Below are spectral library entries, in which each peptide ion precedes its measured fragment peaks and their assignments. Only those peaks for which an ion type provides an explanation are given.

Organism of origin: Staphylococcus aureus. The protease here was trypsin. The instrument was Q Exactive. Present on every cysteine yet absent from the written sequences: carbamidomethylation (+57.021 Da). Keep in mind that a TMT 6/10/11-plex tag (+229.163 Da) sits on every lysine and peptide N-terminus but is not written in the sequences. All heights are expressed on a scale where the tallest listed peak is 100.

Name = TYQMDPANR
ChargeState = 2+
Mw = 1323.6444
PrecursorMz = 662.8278
112.087(2%)(immonium R-NH3)  136.075(1%)(immonium Y)  141.102(2%)(int. PA-CO)
158.092(2%)(y1-NH3)  169.097(3%)(int. PA)  175.119(13%)(y1)
229.129(1%)(y4++)  230.170(15%)(intact tag)  272.135(6%)(y2-NH3)
283.139(3%)(int. PAN)  289.161(1%)(y2)  292.129(1%)(int. YQ)
303.222(4%)(a1)  331.217(9%)(b1)  343.172(2%)(y3-NH3)
439.240(3%)(y4-H2O)  440.224(12%)(y4-NH3)  457.251(100%)(y4)
494.280(7%)(b2)  594.344(3%)(a3)  622.338(13%)(b3)
725.384(2%)(a4)  753.379(6%)(b4)  831.375(1%)(y7)
850.395(1%)(b5-H2O)  868.405(53%)(b5)  994.438(3%)(y8)
1036.495(1%)(b7)
Certainty: high, 99%